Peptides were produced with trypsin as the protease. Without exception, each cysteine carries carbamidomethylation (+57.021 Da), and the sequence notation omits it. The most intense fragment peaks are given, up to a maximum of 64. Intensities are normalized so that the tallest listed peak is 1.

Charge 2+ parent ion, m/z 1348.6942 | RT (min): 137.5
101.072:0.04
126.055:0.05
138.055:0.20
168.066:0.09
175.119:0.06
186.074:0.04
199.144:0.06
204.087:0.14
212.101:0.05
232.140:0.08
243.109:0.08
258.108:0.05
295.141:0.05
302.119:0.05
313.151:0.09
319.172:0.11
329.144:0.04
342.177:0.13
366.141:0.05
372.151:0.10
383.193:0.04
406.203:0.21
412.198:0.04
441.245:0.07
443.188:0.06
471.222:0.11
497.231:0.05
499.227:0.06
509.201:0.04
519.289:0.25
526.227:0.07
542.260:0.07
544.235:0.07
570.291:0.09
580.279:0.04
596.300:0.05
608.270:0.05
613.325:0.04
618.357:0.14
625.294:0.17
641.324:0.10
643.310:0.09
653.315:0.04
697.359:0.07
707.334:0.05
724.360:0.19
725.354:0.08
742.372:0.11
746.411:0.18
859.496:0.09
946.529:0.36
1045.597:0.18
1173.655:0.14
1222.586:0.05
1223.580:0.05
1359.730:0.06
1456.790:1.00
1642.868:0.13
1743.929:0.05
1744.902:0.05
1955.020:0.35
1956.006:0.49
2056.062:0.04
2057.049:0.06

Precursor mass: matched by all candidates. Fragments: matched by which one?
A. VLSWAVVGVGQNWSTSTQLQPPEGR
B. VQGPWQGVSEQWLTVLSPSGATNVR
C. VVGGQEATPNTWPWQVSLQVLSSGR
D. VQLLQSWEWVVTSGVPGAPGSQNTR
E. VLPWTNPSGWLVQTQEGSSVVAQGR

VVGGQEATPNTWPWQVSLQVLSSGR, candidate C. How many b and y ions match? 2 for A, 1 for B, 22 for C, 1 for D and 3 for E.

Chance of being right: 99%
Peak annotations:
| m/z | ion |
|---|---|
| 175.119 | y1 |
| 232.140 | y2 |
| 319.172 | y3 |
| 406.203 | y4 |
| 519.289 | y5 |
| 618.357 | y6 |
| 746.411 | y7 |
| 859.496 | y8 |
| 946.529 | y9 |
| 1045.597 | y10 |
| 1173.655 | y11 |
| 1359.730 | y12 |
| 1456.790 | y13 |
| 1642.868 | y14 |
| 1743.929 | y15 |
| 1955.020 | y17 |
| 2056.062 | y18 |
| 199.144 | b2 |
| 441.245 | b5 |
| 570.291 | b6 |
| 641.324 | b7 |
| 742.372 | b8 |
| 724.360 | b8-H2O |
| 725.354 | b8-NH3 |
| 1222.586 | b12-H2O |
| 1223.580 | b12-NH3 |
| 613.325 | a7 |
| 212.101 | int. PN |
| 243.109 | int. GGQ |
| 258.108 | int. QE |
| 295.141 | int. TPN-H2O |
| 313.151 | int. TPN |
| 329.144 | int. QEA |
| 342.177 | int. VGGQ |
| 372.151 | int. GGQE |
| 412.198 | int. PWQ |
| 499.227 | int. PNTW |
| 101.072 | imm(Q) |
| 2057.049 | y18 isotope |